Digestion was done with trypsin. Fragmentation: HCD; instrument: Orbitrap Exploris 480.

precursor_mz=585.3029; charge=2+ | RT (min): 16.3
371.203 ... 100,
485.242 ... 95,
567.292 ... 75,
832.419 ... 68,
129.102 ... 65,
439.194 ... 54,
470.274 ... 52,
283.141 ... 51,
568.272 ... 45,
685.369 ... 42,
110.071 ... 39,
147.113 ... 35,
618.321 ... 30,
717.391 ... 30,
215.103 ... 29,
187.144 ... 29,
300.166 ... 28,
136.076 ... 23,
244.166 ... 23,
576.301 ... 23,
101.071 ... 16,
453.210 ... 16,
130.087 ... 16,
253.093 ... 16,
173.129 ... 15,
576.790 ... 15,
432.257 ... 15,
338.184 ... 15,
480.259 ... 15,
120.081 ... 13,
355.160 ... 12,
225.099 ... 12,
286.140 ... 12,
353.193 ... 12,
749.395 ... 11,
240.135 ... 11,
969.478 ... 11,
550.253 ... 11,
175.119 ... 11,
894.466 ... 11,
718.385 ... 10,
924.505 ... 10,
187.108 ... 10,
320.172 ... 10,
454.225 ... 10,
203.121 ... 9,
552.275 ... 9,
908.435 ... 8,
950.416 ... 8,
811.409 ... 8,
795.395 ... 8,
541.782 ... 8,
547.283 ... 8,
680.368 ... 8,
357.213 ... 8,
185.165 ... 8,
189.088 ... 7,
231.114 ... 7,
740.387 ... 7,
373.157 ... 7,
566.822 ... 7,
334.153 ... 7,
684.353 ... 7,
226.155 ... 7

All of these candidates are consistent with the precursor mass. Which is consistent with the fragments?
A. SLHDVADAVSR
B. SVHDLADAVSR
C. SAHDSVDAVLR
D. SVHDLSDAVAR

Answer: A, SLHDVADAVSR. Matched b and y fragment ions: 12 for A, 9 for B, 2 for C and 6 for D.

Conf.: 0.99
What each peak is: 110.071 is imm. H, 173.129 is a2+, 175.119 is y1+, 286.140 is internal DVA, 320.172 is b3-H2O+, 338.184 is b3+, 432.257 is y4+, 453.210 is b4+, 485.242 is y9++, 541.782 is y10++, 547.283 is y5+, 552.275 is b5+, 576.301 is precursor-H2O++, 576.790 is precursor-NH3++, 618.321 is y6+, 717.391 is y7+, 832.419 is y8+, 969.478 is y9+